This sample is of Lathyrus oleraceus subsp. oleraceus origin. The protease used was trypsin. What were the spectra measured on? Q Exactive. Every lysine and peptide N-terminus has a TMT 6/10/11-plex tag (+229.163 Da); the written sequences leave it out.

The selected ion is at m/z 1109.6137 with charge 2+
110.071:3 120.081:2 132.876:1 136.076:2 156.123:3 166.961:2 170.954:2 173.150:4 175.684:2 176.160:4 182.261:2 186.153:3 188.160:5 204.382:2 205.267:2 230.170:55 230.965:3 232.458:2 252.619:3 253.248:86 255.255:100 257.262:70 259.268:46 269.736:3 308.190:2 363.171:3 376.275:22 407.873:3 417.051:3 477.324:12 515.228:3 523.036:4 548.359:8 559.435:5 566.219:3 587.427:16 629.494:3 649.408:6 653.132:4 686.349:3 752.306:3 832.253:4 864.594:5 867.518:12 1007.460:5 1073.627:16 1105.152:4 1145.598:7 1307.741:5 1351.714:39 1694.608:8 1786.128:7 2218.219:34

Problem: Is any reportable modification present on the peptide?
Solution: No, nothing to report.

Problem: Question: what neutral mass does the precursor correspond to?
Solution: Take the m/z, subtract 1.00728, multiply what remains by 2, and you get 2217.213 Da.

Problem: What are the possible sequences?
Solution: KLEEDYDAFTATK [99%]

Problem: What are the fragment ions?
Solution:
Imm-F 120.081
Imm-Y 136.076
cleaved tag 230.170
y1 376.275
y2 477.324
y3 548.359
a1 559.435
b1 587.427
y4 649.408
y6 867.518
b5 1073.627
y8 1145.598
b7 1351.714
p 2218.219